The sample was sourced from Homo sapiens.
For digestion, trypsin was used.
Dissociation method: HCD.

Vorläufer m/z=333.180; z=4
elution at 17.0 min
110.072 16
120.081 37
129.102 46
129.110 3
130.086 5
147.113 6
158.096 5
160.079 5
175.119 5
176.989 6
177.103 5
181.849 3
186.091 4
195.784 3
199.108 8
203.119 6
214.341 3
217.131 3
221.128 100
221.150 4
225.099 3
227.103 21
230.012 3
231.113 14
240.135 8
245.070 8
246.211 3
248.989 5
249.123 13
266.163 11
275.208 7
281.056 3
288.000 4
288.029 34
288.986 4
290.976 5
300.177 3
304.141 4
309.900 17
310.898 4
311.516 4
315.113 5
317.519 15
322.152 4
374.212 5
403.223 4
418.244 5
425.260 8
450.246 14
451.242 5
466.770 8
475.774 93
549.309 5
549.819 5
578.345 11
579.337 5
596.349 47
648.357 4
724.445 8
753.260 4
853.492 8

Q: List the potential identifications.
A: MTFPEKPSHKK
How sure: high, 99%
Close rivals: nothing close

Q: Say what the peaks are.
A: 110.072 Imm-H; 120.081 Imm-F; 129.102 y1-H2O; 130.086 y1-NH3; 147.113 y1; 275.208 y2; 304.141 int. PSH-H2O; 317.519 y8+++; 322.152 int. PSH; 418.244 y7-H2O++; 450.246 int. KPSH; 466.770 y8-H2O++; 475.774 y8++; 549.309 y9++; 578.345 y5-H2O; 596.349 y5; 724.445 y6; 853.492 y7

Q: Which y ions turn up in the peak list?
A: y1, y2, y5, y6, y7, y8 and y9.